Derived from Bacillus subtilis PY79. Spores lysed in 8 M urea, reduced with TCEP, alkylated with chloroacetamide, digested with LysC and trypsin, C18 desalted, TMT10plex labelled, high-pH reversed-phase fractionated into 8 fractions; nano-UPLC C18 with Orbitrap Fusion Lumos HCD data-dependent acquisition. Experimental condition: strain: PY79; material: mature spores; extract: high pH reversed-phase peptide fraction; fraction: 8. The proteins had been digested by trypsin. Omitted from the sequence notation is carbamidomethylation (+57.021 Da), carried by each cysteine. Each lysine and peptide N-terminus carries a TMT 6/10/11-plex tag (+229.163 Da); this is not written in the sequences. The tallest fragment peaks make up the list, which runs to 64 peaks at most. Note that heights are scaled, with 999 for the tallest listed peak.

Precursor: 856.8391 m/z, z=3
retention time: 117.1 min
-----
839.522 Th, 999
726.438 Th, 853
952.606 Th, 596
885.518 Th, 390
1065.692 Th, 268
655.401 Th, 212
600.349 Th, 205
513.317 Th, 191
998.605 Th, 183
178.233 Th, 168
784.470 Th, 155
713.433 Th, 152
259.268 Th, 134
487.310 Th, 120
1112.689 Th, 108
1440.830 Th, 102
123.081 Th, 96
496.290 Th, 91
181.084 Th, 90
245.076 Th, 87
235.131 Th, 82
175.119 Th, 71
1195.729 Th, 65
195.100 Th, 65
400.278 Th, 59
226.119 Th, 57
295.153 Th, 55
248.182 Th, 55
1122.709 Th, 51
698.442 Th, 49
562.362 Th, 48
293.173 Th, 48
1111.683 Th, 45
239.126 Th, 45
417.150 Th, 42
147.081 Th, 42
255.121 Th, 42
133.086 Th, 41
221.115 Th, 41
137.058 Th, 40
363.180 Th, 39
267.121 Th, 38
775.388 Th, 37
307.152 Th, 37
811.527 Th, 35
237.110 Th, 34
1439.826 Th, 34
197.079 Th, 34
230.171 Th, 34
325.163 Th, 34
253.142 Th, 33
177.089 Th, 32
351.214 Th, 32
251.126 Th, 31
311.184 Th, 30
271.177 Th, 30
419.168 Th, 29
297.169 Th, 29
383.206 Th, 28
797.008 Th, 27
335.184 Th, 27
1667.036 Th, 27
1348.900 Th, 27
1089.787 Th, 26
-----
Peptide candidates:
  GISPAALIIGSTM(+15.99)LITALSPQIR | firm
Modified residues: oxidation on M13 | Elemental formula: C112[13C]4H203N28[15N]O33S | Theoretical neutral mass: 2567.4923 Da | Error: +1.2 ppm | Bonds covered: 16 of 22 | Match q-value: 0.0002 | Protein's organism: Bacillus subtilis | Residues whose order the peaks leave open: G1-I2, P4-A5, S11-M13, P20-I22
Identified fragments: {"175.119": "y1 +R", "513.317": "y4 +PQI", "600.349": "y5 +S", "713.433": "y6 +L", "784.470": "y7 +A", "885.518": "y8 +T", "998.605": "y9 +I", "1111.683": "y10 +L", "400.278": "b2 +GI", "487.310": "b3 +S", "655.401": "b5 +PA", "726.438": "b6 +A", "839.522": "b7 +L", "952.606": "b8 +I", "1065.692": "b9 +I", "1122.709": "b10 +G", "271.177": "y2-NH3", "496.290": "y4-NH3", "1439.826": "b13-H2O", "698.442": "a6", "811.527": "a7", "226.119": "int. PQ", "230.171": "intact tag"}